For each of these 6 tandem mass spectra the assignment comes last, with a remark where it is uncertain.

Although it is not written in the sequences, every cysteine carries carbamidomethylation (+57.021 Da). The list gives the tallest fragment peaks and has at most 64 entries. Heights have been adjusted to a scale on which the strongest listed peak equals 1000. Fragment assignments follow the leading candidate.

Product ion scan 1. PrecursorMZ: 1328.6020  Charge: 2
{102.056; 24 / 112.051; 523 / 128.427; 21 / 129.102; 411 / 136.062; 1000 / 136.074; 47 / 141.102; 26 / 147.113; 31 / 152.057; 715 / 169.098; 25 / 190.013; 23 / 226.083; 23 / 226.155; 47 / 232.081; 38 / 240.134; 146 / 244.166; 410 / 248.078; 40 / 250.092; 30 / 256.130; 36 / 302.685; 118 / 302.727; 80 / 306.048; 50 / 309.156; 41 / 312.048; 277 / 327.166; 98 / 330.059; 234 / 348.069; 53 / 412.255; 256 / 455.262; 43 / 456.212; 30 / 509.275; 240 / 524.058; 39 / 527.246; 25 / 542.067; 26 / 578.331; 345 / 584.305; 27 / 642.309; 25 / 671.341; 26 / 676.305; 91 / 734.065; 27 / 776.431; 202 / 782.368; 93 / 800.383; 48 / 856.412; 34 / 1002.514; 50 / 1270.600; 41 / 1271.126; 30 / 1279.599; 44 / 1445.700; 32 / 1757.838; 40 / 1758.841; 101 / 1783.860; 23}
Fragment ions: 129.102 [y1-H2O]; 244.166 [y2]; 578.331 [y6-H3PO4]; 412.255 [y4]; 776.431 [y8-H3PO4]; 1758.841 [y18-H3PO4 isotope]; 327.166 [int PASA]; 782.368 [b8-H2O]; 676.305 [y6]; 800.383 [b8]; 226.155 [y2-H2O]; 1757.838 [y18-H3PO4]; 256.130 [int PAS]; 1445.700 [y15-H3PO4]; 147.113 [y1]; 456.212 [b4-H2O]; 642.309 [b6]; 102.056 [a1]
Peptide matches:
  ESEKPASAPTNGASNNPEPTPS[Phospho]PAPK isolated at M+1 (fairly high, 85%)
Elemental formula: C108H172N31O45P; Matched intensity: 36%; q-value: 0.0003; Species: Neurospora crassa

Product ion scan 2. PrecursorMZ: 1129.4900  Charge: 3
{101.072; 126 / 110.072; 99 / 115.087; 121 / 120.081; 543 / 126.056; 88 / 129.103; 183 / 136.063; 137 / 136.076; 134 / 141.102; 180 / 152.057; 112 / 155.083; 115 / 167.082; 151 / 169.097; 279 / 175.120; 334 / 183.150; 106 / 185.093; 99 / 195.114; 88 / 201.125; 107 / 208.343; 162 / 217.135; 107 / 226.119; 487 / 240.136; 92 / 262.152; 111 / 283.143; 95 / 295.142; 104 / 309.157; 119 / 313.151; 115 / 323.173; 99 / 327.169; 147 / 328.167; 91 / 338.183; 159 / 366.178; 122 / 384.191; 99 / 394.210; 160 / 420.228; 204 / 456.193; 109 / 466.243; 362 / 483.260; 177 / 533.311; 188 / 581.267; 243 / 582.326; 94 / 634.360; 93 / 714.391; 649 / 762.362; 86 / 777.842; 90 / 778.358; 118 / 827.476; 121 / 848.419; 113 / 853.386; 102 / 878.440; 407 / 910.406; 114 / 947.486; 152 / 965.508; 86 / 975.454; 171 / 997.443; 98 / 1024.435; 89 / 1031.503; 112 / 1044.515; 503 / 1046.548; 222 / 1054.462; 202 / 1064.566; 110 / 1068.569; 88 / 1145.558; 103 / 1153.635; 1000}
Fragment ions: 120.081 [F immonium]; 1044.515 [y9-H3PO4]; 226.119 [b3]; 878.440 [y7]; 466.243 [y3]; 175.120 [y1]; 581.267 [y4]; 338.183 [y2]; 327.169 [int QTP]; 136.076 [Y immonium]; 101.072 [a2]; 309.157 [int QTP-H2O]; 456.193 [int PPM[Oxidation]N]; 1145.558 [y10-H3PO4]; 323.173 [b4]; 1024.435 [b9]
Peptide matches:
  GAPPM[Oxidation]NNYYPAGMPAGFGGFQTPS[Phospho]PSIDQYR isolated at M+2 (low, 60%)
  GAPPMNNYYPAGM[Oxidation]PAGFGGFQTPS[Phospho]PSIDQYR isolated at M+2 (very low, 25%)
Too few site-determining ions to place the modification firmly.
Species: Neurospora crassa

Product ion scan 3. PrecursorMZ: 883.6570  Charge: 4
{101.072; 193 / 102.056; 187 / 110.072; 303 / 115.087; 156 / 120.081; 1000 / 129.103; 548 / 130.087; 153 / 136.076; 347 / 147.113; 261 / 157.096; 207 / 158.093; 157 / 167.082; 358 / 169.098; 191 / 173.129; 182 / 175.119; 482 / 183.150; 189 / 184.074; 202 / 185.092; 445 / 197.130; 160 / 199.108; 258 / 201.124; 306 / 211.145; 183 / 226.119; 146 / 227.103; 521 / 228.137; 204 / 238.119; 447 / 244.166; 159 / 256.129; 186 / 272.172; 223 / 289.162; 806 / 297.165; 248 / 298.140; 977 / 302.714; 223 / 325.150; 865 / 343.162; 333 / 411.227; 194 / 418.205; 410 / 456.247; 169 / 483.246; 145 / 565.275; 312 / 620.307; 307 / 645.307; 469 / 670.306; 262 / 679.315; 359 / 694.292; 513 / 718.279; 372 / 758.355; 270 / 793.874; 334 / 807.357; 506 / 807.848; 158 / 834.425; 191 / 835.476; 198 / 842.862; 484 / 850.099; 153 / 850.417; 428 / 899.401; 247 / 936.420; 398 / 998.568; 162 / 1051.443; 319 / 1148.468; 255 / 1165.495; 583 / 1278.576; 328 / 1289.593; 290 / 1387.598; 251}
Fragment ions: 120.081 [F immonium]; 298.140 [int PEA]; 289.162 [y3]; 1165.495 [y10]; 227.103 [int PE]; 694.292 [b11++]; 842.862 [b14++]; 175.119 [y1]; 645.307 [b11-H3PO4++]; 238.119 [int PSA-H2O]; 185.092 [int PS]; 850.417 [b15-H3PO4++]; 418.205 [y4]; 936.420 [y8]; 718.279 [b5]; 679.315 [y6]; 167.082 [int PS-H2O]; 793.874 [b14-H3PO4++]; 343.162 [int LND]; 1278.576 [y11]; 1051.443 [y9]; 565.275 [y5]; 620.307 [b5-H3PO4]; 201.124 [int SL]; 110.072 [H immonium]; 1289.593 [b11-H3PO4]; 758.355 [b13-H3PO4++]; 670.306 [int PLDQTD]; 199.108 [int PE-CO]; 1148.468 [y10-NH3]; 1387.598 [b11]; 297.165 [b3-H3PO4]; 899.401 [b15++]; 157.096 [int PS-CO]; 411.227 [int PEAL]; 101.072 [Q immonium]; 183.150 [int PL-CO]; 102.056 [E immonium]; 256.129 [int PSA]; 211.145 [int PL]; 173.129 [int SL-CO]; 456.247 [int LLND]; 158.093 [y1-NH3]; 483.246 [b4-H3PO4]
Peptide matches:
  RAS[Phospho]WHPLDQTDPEALPSASLLNDEQNFEGGR isolated at M+1 (high, 99%)
Elemental formula: C148H225N44O55P; Matched intensity: 75%; Species: Neurospora crassa

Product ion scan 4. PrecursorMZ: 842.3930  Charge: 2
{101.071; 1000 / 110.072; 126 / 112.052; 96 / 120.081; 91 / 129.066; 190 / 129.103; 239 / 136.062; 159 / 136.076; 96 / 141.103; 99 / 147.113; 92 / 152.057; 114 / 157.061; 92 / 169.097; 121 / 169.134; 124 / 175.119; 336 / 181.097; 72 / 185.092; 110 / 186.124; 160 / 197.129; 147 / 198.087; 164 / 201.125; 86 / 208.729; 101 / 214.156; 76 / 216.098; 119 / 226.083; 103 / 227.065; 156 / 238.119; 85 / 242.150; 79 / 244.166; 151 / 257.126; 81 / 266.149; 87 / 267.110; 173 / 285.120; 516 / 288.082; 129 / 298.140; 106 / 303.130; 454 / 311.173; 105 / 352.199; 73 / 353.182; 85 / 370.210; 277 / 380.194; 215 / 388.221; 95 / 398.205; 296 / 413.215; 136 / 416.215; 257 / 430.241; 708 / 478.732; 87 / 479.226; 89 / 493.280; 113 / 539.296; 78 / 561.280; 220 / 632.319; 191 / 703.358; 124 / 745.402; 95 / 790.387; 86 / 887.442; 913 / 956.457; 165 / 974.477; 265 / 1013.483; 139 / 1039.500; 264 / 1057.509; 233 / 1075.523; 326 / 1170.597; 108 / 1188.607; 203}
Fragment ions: 101.071 [Q immonium]; 887.442 [y9]; 430.241 [y4]; 285.120 [b3-H2O]; 303.130 [b3]; 175.119 [y1]; 398.205 [b4-H2O]; 416.215 [b4]; 1057.509 [y11-H3PO4]; 561.280 [y5]; 632.319 [y6]; 956.457 [y10-H3PO4]; 198.087 [int SQ-H2O]; 413.215 [y4-NH3]; 703.358 [y7]; 216.098 [int SQ]; 185.092 [int PS]; 1170.597 [y12-H3PO4]; 388.221 [a4]; 157.061 [b2-H2O]; 478.732 [y10-H3PO4++]; 790.387 [y8]; 242.150 [int QI]; 214.156 [int QI-CO]
Peptide matches:
  SSQILTS[Phospho]PSAAMPSAR (medium, 70%)
  SSQILT[Phospho]SPSAAMPSAR (very low, 25%)
Too few site-determining ions to place the modification firmly.
Species: Neurospora crassa

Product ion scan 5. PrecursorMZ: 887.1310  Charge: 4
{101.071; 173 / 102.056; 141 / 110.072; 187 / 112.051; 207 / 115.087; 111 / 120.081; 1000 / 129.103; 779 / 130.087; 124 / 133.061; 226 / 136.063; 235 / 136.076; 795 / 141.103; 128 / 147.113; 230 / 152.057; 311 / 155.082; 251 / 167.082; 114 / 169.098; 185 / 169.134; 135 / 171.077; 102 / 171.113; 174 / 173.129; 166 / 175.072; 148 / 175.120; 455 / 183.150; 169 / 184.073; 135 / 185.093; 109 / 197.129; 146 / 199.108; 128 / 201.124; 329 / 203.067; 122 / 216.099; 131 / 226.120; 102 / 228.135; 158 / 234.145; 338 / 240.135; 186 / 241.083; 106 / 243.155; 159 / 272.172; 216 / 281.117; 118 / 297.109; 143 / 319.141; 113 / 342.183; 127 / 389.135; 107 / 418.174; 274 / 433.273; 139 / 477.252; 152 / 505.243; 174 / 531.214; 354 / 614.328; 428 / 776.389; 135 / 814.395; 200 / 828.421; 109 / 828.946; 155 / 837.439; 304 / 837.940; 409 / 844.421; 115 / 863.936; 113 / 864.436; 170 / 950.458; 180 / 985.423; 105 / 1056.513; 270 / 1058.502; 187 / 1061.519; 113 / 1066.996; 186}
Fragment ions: 120.081 [F immonium]; 129.103 [y1-H2O]; 531.214 [b5]; 234.145 [y2]; 147.113 [y1]; 814.395 [y15++]; 110.072 [H immonium]; 1058.502 [y20-NH3++]; 1066.996 [y20++]; 950.458 [y9]; 101.071 [Q immonium]; 864.436 [y16++ isotope]; 175.072 [a2]; 776.389 [y7]; 130.087 [y1-NH3]; 203.067 [b2]; 863.936 [y16++]; 389.135 [b7-H2O++]
Peptide matches:
  DSDGRPS[Phospho]SSNNNTSN[Deamidated]GFVANINHQSSSNNNISK isolated at M+1 (medium, 65%)
  DSDGRPS[Phospho]SSNNN[Deamidated]TSNGFVANINHQSSSNNNISK isolated at M+1 (very low, 5%)

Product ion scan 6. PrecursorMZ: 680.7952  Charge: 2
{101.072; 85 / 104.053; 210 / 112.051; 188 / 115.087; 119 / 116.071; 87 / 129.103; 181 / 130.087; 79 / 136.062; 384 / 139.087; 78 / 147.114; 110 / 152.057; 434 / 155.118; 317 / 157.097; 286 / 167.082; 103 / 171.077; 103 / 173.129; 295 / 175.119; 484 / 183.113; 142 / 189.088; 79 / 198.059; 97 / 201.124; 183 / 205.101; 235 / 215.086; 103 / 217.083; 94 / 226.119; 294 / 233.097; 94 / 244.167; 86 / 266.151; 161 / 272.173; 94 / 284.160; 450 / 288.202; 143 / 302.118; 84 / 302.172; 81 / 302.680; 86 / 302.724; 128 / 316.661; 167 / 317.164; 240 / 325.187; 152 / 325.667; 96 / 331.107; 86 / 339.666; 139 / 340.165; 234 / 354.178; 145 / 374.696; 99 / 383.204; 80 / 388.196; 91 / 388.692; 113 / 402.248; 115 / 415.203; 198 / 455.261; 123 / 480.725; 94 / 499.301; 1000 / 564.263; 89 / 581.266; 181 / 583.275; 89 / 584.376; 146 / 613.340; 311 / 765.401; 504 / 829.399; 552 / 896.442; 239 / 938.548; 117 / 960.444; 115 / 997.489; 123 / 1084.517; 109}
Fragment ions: 499.301 [y4]; 829.399 [y7-H3PO4]; 175.119 [y1]; 284.160 [b3-H2O]; 613.340 [y5]; 173.129 [a2]; 104.053 [M immonium]; 415.203 [b4-H2O]; 201.124 [b2]; 325.187 [int PNL]; 288.202 [y2]; 183.113 [b2-H2O]; 960.444 [y8-H3PO4]; 402.248 [y3]; 480.725 [y8-H3PO4++]; 302.172 [b3]
Peptide matches:
  LSTMM[Oxidation]S[Phospho]NPNLR isolated at M+1 (high, 99%)
Elemental formula: C51H91N16O21PS2; Matched intensity: 38%; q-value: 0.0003; Species: Neurospora crassa

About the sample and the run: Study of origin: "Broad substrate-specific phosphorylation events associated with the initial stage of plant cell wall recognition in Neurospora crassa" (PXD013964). The sample comes from Neurospora crassa. Mycelia lysed, reduced, alkylated, trypsin digested, C18 desalted; 200 µg peptides enriched for phosphopeptides by Fe3+-NTA IMAC; label-free LC-MS/MS on Q Exactive (HF) for global and phospho-proteome. The protein sample was treated with trypsin for digestion.